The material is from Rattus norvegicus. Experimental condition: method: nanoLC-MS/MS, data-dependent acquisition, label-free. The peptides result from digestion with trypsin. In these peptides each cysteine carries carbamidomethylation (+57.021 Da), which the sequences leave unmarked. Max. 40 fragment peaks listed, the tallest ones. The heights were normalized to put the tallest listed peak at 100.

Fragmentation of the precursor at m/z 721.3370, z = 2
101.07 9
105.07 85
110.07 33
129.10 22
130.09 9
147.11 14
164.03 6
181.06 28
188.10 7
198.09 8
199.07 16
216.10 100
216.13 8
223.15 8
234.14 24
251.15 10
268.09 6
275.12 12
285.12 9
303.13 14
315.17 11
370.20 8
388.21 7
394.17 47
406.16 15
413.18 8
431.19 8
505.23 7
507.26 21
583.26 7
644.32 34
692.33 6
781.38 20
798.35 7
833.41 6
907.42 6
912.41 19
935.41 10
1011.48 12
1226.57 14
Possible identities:
* SQSQVMHHICSK (0.99)
Mods: only the fixed ones | Chemical formula: C58H96N20O19S2 | Error: -0.5 ppm | Explained intensity: 78% | Protein: Afamin (Afm, P36953) | Position in protein: 280-291 | Species: Rattus norvegicus | Neutral mass: 1440.659 Da
Fragment matches:
- immonium Q, 101.07
- immonium H, 110.07
- y1-H2O, 129.10
- y1-NH3, 130.09
- y1, 147.11
- a2, 188.10
- b2-H2O, 198.09
- b2-NH3, 199.07
- b2, 216.10
- y2-H2O, 216.13
- internal HI-CO, 223.15
- y2, 234.14
- internal HI, 251.15
- internal HH, 275.12
- b3-H2O, 285.12
- b3, 303.13
- internal SQV, 315.17
- internal HHI, 388.21
- y3, 394.17
- internal MHH, 406.16
- b4-H2O, 413.18
- b4, 431.19
- internal VMHH, 505.23
- y4, 507.26
- y5, 644.32
- y6, 781.38
- b7, 798.35
- a8, 907.42
- y7, 912.41
- b8, 935.41
- y8, 1011.48
- y10, 1226.57